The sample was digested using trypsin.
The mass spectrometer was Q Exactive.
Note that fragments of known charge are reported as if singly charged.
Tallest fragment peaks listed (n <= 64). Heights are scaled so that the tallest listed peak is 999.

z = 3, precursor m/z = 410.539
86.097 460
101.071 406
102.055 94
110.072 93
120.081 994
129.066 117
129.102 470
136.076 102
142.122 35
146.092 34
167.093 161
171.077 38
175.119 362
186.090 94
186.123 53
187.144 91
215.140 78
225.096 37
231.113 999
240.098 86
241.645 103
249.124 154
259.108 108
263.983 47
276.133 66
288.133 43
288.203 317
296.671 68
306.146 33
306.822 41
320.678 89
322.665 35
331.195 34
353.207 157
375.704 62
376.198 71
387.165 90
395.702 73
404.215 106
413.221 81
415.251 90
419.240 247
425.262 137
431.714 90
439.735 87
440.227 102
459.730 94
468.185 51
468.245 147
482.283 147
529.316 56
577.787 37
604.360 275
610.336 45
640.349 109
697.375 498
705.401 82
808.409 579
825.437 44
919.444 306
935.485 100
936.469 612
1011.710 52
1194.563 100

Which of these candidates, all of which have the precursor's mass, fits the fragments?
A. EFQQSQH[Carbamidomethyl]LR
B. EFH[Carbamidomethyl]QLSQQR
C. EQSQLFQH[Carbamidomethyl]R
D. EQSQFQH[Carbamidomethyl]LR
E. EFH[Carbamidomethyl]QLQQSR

Candidate A, EFQQSQH[Carbamidomethyl]LR.

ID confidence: 90%
Peak labels: 86.097: imm. L/I, 101.071: imm. Q, 102.055: a1, 110.072: imm. H, 120.081: imm. F, 175.119: y1, 241.645: y3^2, 249.124: a2, 259.108: b2-H2O, 276.133: int(FQ), 288.203: y2, 387.165: b3-H2O, 404.215: y6-H2O^2, 413.221: y6^2, 468.245: y7-H2O^2, 482.283: y3, 610.336: y4, 697.375: y5, 808.409: y6-NH3, 825.437: y6, 935.485: y7-H2O, 936.469: y7-NH3